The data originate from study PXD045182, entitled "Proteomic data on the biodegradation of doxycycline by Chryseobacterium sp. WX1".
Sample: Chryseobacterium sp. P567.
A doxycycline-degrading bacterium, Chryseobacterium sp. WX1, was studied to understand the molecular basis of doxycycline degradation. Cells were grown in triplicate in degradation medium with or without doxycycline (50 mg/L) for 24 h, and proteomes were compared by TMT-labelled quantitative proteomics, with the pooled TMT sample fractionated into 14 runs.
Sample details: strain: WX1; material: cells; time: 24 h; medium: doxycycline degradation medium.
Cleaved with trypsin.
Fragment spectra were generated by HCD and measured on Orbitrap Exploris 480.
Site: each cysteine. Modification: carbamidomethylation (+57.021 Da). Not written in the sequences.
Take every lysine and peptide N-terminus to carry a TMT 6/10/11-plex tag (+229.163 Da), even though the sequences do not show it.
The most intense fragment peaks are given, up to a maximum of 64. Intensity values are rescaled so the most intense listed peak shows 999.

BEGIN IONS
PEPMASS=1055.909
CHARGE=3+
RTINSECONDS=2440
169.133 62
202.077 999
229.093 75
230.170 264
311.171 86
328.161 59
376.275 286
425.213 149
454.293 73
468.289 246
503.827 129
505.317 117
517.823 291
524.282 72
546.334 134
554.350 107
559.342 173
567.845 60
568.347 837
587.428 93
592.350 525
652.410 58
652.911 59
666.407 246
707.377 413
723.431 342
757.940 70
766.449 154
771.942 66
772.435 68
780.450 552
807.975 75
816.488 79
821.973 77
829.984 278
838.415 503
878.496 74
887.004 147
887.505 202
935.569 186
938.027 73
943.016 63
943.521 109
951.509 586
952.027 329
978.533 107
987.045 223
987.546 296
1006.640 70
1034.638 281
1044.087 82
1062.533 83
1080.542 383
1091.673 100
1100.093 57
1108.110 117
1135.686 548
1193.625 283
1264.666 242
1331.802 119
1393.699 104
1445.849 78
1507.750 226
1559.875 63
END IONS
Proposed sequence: KGYQVTPVNNVNEALELMDSEK
ID confidence: very strong, 99%
Theoretical neutral mass: 3164.6996 Da
Share of listed intensity explained: 78%
Backbone bonds with an ion: 18 of 21
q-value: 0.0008
Order not shown by the fragments: G2-Q4, P7-V8
Peak identities: 568.35 -> b(6)++ | 951.51 -> y(6) | 780.45 -> b(10)++ | 1135.69 -> b(6) | 592.35 -> y(3) | 838.42 -> y(5) | 707.38 -> y(4) | 1080.54 -> y(7) | 723.43 -> b(9)++ | 987.55 -> b(14)++ M+1 | 517.82 -> b(5)++ | 376.28 -> y(1) | 1193.63 -> y(8) | 1034.64 -> b(5) | 829.98 -> b(11)++ | 230.17 -> whole tag | 666.41 -> b(8)++ | 468.29 -> b(4)++ | 1264.67 -> y(9) | 1507.75 -> y(11) | 987.05 -> b(14)++ | 887.51 -> b(12)++ M+1 | 935.57 -> b(4) | 559.34 -> b(6)-H2O++ | 425.21 -> internal-PVNN | 887.00 -> b(12)++ | 1331.80 -> b(8) | 505.32 -> y(2) | 1108.11 -> b(16)++ | 943.52 -> b(13)-NH3++ M+1 | 978.53 -> b(14)-NH3++ | 1393.70 -> y(10) | 587.43 -> b(1) | 311.17 -> internal-PVN | 1062.53 -> y(7)-H2O | 1445.85 -> b(9) | 229.09 -> internal-NN | 878.50 -> b(12)-NH3++ | 524.28 -> internal-PVNNV | 1006.64 -> a(5) | 771.94 -> b(10)-NH3++ | 943.02 -> b(13)-NH3++ | 328.16 -> internal-VNN